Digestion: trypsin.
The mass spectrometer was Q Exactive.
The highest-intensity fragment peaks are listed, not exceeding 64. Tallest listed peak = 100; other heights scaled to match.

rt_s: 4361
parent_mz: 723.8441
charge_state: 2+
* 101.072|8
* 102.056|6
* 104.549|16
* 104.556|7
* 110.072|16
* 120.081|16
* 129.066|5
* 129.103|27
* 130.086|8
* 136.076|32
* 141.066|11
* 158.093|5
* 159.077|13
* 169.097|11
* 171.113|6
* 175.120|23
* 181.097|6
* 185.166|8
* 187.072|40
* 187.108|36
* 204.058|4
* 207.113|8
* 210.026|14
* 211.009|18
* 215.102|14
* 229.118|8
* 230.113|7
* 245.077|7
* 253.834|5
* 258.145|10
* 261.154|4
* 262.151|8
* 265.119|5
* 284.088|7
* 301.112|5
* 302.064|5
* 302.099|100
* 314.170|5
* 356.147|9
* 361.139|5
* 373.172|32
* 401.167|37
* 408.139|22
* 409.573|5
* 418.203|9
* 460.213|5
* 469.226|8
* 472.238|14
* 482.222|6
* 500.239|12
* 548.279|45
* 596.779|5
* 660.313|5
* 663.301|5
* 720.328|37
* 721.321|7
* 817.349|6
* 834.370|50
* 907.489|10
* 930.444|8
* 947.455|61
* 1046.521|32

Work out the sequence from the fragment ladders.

The precursor has m/z 723.8441 and charge 2+, which gives a neutral mass of 1445.674 Da.

We read the y series from the C-terminus, starting from water plus a proton (19.018):
y1 175.120: +156.102 = R
y2 262.151: +87.031 = S
y? 548.279: +286.128 = an unassigned stretch
y? 663.301: +115.022 = D
y? 720.328: +57.027 = G
y? 834.370: +114.042 = N
y? 947.455: +113.085 = L/I
y? 1046.521: +99.066 = V
From: last y ion; to: whole peptide (MH+); difference: 400.16 = an unassigned stretch

Here is the b series, read from the N-terminus and starting from a proton (1.007):
b? 187.072: +186.065 = maybe W, or A + D, or E + G; order not shown
b? 302.099: +115.027 = D
b? 401.167: +99.068 = V
b? 500.239: +99.072 = V

So far the sequence reads {186.065}DVVLNGD{286.128}SR, with masses in place of the unread parts. Mass does not tell L from I, so L stands for either.

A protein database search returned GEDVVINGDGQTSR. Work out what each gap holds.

- GE: calculated 186.064, observed 186.065
- GQT: calculated 286.128, observed 286.128
Peptide mass: 1445.675 Da (calculated).

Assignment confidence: high
Explained peaks: {"immonium Q": 101.072, "immonium E": 102.056, "y_1-NH3": 158.093, "a_2": 159.077, "y_1": 175.120, "b_2": 187.072, "DV-CO internal": 187.108, "DV internal": 215.102, "QT internal": 230.113, "ED internal": 245.077, "y_2": 262.151, "b_3-H2O": 284.088, "DGQ internal": 301.112, "b_3": 302.099, "DVV internal": 314.170, "a_4": 373.172, "b_4": 401.167, "a_5": 472.238, "b_5-H2O": 482.222, "b_5": 500.239, "y_5": 548.279, "y_6": 663.301, "y_7": 720.328, "y_8-NH3": 817.349, "y_8": 834.370, "y_9": 947.455, "y_10": 1046.521}